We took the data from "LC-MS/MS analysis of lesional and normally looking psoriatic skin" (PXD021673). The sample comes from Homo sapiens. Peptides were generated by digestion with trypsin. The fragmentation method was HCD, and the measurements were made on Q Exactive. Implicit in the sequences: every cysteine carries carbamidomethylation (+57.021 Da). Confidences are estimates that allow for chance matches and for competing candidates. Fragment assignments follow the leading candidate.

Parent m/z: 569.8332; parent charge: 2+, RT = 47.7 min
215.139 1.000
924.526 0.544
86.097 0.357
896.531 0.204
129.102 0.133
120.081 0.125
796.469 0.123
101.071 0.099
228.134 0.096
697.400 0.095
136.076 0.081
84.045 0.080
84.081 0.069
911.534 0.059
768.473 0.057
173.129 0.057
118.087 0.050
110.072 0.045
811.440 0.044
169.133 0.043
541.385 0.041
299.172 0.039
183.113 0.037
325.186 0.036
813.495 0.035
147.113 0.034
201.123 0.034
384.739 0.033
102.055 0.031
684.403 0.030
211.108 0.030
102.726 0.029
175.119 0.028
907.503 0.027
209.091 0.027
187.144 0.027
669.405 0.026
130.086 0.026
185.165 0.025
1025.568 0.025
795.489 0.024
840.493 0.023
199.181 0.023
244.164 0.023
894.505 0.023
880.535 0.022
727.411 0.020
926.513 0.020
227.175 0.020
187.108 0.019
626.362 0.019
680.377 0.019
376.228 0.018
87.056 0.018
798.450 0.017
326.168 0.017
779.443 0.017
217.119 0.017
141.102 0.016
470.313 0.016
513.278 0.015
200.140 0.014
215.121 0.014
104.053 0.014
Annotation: 118.087 y1, 215.139 y2, 727.411 y6, 840.493 y7, 911.534 y8, 1025.568 y9, 228.134 b2, 299.172 b3, 697.400 b6, 796.469 b7, 924.526 b8, 325.186 y3-H2O, 326.168 y3-NH3, 894.505 y8-NH3, 211.108 b2-NH3, 680.377 b6-NH3, 779.443 b7-NH3, 907.503 b8-NH3, 200.140 a2, 669.405 a6, 768.473 a7, 896.531 a8, 513.278 REVQ internal, 84.045 Imm-E-H2O, 86.097 Imm-L/I, 87.056 Imm-N, 101.071 Imm-Q, 102.055 Imm-E
Suggested sequence: LNALREVQPV
Posterior probability: 0.99
Modifications: none | Precursor error: +1.1 ppm | Backbone bonds with an ion: 8 of 9 | Organism: Homo sapiens | Stretches of unproven order: R5-E6